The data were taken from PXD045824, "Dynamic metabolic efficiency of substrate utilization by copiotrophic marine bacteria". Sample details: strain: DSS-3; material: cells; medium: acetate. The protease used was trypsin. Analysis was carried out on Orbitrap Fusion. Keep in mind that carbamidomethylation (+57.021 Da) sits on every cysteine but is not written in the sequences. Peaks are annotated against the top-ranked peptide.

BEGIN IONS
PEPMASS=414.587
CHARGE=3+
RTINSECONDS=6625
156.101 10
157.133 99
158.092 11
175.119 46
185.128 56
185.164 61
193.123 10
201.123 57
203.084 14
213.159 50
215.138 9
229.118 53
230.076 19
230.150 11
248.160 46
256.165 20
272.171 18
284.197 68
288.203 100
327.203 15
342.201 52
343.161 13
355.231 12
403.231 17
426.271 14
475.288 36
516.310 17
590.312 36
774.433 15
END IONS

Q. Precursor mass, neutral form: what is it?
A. The m/z less the proton mass (1.00728), all multiplied by 3, is 1240.739 Da.

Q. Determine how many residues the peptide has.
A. The peptide is 12 residues long.

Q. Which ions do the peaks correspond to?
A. 248.160 -> y(2) +TK; 475.288 -> y(4) +NL; 590.312 -> y(5) +D; 774.433 -> y(7) +AL; 185.128 -> b(2) +AI; 284.197 -> b(3) +V; 230.150 -> y(2)-H2O; 157.133 -> a(2); 256.165 -> int IAA; 343.161 -> int LDN; 355.231 -> int VIAA

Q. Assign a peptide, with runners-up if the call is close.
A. AIVIAALDNLTK
Match probability: 0.99